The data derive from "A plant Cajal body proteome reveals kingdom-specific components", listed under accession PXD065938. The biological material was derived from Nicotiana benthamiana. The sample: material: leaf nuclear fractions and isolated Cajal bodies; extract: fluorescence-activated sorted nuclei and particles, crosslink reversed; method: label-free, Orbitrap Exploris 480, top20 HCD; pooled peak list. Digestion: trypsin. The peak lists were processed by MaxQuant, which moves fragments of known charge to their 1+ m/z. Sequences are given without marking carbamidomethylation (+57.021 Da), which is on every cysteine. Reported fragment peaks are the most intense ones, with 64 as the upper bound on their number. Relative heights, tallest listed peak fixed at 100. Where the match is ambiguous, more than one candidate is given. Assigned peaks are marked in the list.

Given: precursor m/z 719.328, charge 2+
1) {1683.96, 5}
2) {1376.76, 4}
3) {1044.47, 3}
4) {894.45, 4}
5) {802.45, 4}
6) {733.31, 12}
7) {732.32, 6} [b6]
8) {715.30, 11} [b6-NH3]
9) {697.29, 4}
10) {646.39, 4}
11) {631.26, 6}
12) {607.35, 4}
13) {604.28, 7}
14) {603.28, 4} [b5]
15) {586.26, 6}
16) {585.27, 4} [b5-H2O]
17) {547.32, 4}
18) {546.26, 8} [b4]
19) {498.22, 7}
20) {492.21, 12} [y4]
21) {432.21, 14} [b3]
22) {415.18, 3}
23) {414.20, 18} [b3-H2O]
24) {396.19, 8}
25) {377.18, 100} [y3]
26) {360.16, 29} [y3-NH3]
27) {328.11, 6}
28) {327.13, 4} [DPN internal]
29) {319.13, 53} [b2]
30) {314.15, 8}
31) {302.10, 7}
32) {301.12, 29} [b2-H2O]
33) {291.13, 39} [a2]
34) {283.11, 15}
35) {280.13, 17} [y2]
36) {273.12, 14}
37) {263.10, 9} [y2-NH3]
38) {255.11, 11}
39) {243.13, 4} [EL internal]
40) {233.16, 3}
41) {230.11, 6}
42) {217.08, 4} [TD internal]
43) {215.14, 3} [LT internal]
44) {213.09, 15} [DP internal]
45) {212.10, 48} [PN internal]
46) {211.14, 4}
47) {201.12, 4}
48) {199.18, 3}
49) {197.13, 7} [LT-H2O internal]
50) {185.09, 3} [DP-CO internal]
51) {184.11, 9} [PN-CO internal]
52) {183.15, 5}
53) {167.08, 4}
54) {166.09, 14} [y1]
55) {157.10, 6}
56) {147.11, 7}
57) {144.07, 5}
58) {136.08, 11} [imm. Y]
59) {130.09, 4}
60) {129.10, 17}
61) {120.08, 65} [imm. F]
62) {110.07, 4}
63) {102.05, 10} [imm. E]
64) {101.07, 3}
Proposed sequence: (+26)-EYLNGELTDPNF [0.80]; or anything else [0.20]
Neutral mass: 1436.641 Da